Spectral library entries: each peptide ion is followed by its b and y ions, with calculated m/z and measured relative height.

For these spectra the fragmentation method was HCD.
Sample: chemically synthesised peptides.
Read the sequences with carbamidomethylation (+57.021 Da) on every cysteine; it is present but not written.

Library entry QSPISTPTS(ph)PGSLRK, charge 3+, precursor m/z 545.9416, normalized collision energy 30
(511.7552, 100) y9²⁺
(710.8634, 81) y13²⁺
(711.3672, 57) b7
(605.7950, 54) y11²⁺
(329.2057, 53) y6²⁺
(657.4042, 48) y6
(216.0979, 47) b2
(562.2790, 29) y10²⁺
(1022.5031, 22) y9
(147.1128, 8) y1
(1210.5828, 8) y11
(503.3300, 7) y4
(824.4026, 7) y7
(754.3795, 6) y14²⁺
(303.2139, 5) y2
(412.7049, 5) y7²⁺
(614.3144, 5) b6
(416.2980, 3) y3
(426.2347, 3) b4
(313.1506, 2) b3

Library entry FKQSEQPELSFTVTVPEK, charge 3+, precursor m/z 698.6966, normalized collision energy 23
(773.4404, 100) y7
(373.2082, 70) y3
(748.3624, 60) b6
(1007.5408, 60) y9
(573.3243, 50) y5
(673.8638, 50) y12²⁺
(672.3926, 40) y6
(920.5088, 40) y8
(974.4578, 40) b8
(472.2766, 30) y4
(487.7325, 30) b8²⁺
(544.2745, 30) b9²⁺
(587.7906, 20) b10²⁺
(711.8486, 20) b12²⁺

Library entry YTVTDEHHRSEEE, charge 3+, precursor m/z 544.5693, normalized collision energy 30
(684.2947, 100) y11²⁺
(734.8186, 75) y12²⁺
(634.7606, 47) y10²⁺
(265.1183, 21) b2
(786.3376, 15) y6
(584.2367, 10) y9²⁺
(649.2787, 6) y5
(462.2019, 5) y7²⁺
(526.7232, 5) y8²⁺
(393.6725, 3) y6²⁺
(923.3966, 3) y7

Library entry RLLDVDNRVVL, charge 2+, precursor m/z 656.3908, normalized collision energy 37
(600.3828, 100) y5
(712.3988, 73) b6
(498.3035, 58) b4
(491.7751, 34) b8²⁺
(814.4781, 29) y7
(597.3719, 13) b5
(590.8435, 11) b10²⁺
(1042.5891, 11) y9
(541.3093, 10) b9²⁺
(383.2765, 9) b3
(929.5051, 9) y8
(1155.6732, 8) y10
(826.4418, 6) b7
(231.1703, 5) y2
(715.4097, 4) y6
(270.1924, 3) b2
(132.1019, 2) y1
(486.3398, 2) y4

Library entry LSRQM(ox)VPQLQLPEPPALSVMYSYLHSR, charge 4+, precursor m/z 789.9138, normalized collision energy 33
(810.9138, 100) y14²⁺
(731.3868, 29) b6
(762.3893, 25) y6
(175.1190, 15) y1
(478.7527, 15) b8²⁺
(1056.4932, 15) y8
(925.4526, 13) y7
(1242.5936, 13) y10
(956.4982, 12) b8
(535.2948, 11) b9²⁺
(399.2099, 9) y3
(540.9449, 9) y14³⁺
(599.3240, 8) b10²⁺
(201.1234, 7) b2
(675.3573, 7) y5
(704.3925, 6) b12²⁺
(1069.5823, 6) b9
(1155.5615, 6) y9
(262.1510, 5) y2
(512.2939, 5) y4
(632.3185, 5) b5
(1523.7675, 5) y13
(655.8661, 4) b11²⁺
(923.9614, 4) y16²⁺
(1197.6409, 4) b10
(1355.6776, 4) y11
(414.7234, 3) b7²⁺
(828.4396, 3) b7
(1310.7250, 3) b11
(1426.7147, 3) y12
(200.1086, 2) y3²⁺
(316.6629, 2) b5²⁺
(338.1823, 2) y5²⁺
(357.2245, 2) b3
(366.1971, 2) b6²⁺
(463.2299, 2) y7²⁺
(485.2831, 2) b4
(734.3856, 2) y19³⁺
(842.4456, 2) y22³⁺
(980.5035, 2) y17²⁺
(1620.8203, 2) y14

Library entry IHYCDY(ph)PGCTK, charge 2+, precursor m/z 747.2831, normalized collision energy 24
(1243.4159, 100) y9
(690.7411, 79) y10²⁺
(251.1503, 69) b2
(414.2136, 28) b3
(1080.3527, 23) y8
(562.2654, 21) y5
(805.2950, 19) y6
(932.3008, 15) b6
(689.2712, 14) b5
(147.1128, 7) y1
(920.3220, 7) y7
(574.2442, 6) b4

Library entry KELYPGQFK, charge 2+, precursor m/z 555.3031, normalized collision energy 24
(576.3140, 100) y5
(981.5040, 95) y8
(852.4614, 72) y7
(739.3774, 39) y6
(534.2922, 32) b4
(240.1343, 25) y4²⁺
(963.4935, 19) b8
(258.1448, 16) b2
(371.2289, 15) b3
(294.1812, 13) y2
(816.4250, 13) b7
(147.1128, 11) y1

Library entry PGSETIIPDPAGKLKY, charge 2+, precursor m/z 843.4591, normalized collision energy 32
(776.4665, 100) y7
(988.5462, 89) y9
(585.2878, 51) b6
(371.1561, 49) b4
(472.2038, 38) b5
(698.3719, 34) b7
(1101.6302, 30) y10
(310.1761, 18) y2
(242.1135, 17) b3
(155.0815, 11) b2
(910.4517, 10) b9
(608.3766, 9) y5
(1214.7144, 9) y11
(1315.7620, 9) y12
(423.2602, 6) y3
(752.9221, 5) b15²⁺
(551.3552, 4) y4
(891.4935, 3) y8
(1263.6580, 3) b13
(1376.7421, 3) b14
(182.0812, 2) y1
(688.8746, 2) b14²⁺
(1444.8046, 2) y13
(1531.8367, 2) y14
(1588.8582, 2) y15